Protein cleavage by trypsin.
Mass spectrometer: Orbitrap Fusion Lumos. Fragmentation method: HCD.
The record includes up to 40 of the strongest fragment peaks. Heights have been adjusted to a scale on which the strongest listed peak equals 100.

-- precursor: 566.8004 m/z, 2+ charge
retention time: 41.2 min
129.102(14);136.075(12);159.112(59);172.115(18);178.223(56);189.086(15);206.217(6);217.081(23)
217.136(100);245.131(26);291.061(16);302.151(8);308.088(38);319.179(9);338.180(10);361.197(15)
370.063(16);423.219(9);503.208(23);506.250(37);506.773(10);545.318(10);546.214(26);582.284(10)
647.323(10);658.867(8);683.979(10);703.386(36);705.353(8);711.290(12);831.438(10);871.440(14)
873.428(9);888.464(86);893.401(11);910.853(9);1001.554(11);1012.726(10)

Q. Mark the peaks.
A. 361.197 y2, 545.318 y4, 703.386 y6, 831.438 y7, 888.464 y8, 1001.554 y9, 245.131 b2, 302.151 b3, 871.440 y8-NH3, 217.136 a2

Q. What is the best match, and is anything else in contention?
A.
1. MLGQGTALWR	firm, 99%

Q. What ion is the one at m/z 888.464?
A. Assignment for m/z 888.464: y8, i.e. the last 8 residues (GQGTALWR), charge 1+.

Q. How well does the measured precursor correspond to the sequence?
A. A theoretical m/z of 566.8002 puts the error at +0.3 ppm.